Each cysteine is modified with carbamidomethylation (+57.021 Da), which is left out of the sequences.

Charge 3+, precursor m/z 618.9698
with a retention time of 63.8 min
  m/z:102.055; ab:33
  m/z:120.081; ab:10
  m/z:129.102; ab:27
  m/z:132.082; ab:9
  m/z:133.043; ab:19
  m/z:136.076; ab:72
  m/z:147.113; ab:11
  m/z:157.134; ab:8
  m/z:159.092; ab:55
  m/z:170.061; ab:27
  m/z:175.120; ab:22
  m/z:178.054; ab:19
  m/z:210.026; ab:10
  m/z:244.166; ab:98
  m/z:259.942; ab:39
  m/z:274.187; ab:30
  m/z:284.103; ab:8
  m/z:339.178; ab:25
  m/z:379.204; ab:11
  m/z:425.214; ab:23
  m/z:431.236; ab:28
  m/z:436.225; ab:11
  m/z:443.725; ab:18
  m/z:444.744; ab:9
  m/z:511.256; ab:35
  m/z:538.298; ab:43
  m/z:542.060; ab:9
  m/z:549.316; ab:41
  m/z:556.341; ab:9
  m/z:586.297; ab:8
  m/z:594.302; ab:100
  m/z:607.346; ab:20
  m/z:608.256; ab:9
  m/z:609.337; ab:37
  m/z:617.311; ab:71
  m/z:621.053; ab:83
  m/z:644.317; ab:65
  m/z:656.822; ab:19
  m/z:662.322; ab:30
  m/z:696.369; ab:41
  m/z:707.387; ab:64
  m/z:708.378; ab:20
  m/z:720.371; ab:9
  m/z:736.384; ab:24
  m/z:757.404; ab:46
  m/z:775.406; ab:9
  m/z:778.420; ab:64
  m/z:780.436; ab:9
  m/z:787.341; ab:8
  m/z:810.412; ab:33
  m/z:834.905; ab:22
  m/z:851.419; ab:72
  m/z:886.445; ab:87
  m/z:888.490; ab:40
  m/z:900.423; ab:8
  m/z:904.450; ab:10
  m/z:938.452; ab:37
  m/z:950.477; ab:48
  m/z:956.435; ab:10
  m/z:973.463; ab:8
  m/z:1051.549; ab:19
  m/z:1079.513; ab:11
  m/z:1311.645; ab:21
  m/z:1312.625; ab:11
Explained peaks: 175.12 y1, 431.24 y3, 594.30 y4, 707.39 y5, 778.42 y6, 938.45 y7, 1051.55 y8, 1311.65 y10, 720.37 y11++, 834.91 y13++, 284.10 b2-NH3, 787.34 b6-NH3, 900.42 b7-NH3, 133.04 imm C(cam), 136.08 imm Y, 159.09 imm W
Candidates, best first:
#1 WNDKPYLCALYQQR | 99%
Mods: only the fixed ones
Formula: C84H123N23O23S
Monoisotopic mass: 1853.8883 Da
Mass error: -0.4 ppm
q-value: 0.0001
From protein: Mucin-4 (MUC4, Q99102)
Protein's organism: Homo sapiens

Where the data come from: The sample analysed here came from Homo sapiens. Sample details: material: tracheal aspirate; clinical group: intubated premature infant with lung injury. Protease for the digest: trypsin. Fragmentation by HCD; spectra measured on Q Exactive.